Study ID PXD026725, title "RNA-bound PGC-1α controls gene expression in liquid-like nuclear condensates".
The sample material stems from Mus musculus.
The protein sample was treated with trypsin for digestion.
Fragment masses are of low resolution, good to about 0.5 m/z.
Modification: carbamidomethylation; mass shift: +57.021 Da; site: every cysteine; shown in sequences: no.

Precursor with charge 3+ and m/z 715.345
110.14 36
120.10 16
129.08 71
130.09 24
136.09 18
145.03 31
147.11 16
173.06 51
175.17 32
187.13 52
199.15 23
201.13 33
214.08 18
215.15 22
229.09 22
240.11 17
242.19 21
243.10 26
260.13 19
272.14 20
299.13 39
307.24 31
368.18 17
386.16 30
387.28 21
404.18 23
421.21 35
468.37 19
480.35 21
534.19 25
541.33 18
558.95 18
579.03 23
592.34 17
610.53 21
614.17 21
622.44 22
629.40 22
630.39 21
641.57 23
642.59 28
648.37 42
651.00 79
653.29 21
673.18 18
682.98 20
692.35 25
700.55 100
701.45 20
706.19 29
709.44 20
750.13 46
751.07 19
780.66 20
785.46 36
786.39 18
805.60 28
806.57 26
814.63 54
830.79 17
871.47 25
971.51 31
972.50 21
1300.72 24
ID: DGSGSIEVVGSGKWHNINCK
ID confidence: 99%
Theoretical neutral mass: 2143.0117 Da; Explained intensity: 52%; Cleavages seen: 15 of 19; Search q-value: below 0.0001; Protein match: Interferon-activable protein 204 (Ifi204, P0DOV2); Location: 362-381; Organism: Mus musculus; Measured neutral mass: 2143.013 Da
Fragment assignments:
- y1 +K, 147.11
- y2 +C, 307.24
- y3 +N, 421.21
- y4 +I, 534.19
- y5 +N, 648.37
- y6 +H, 785.46
- y7 +W, 971.51
- y10^2+ +SGK, 622.44
- y11 +G, 1300.72
- y11^2+, 651.00
- y12^2+ +V, 700.55
- y13^2+ +V, 750.13
- y14^2+ +E, 814.63
- b2 +DG, 173.06
- b3 +S, 260.13
- b5 +GS, 404.18
- y1-H2O, 129.08
- b3-H2O, 242.19
- b4-H2O, 299.13
- b5-H2O, 386.16
- a2, 145.03
- y9^2+ or b13-NH3^2+, 579.03
- p-H2O^3+, 709.44
- imm(H), 110.14
- y6 isotope, 786.39
- y7 isotope, 972.50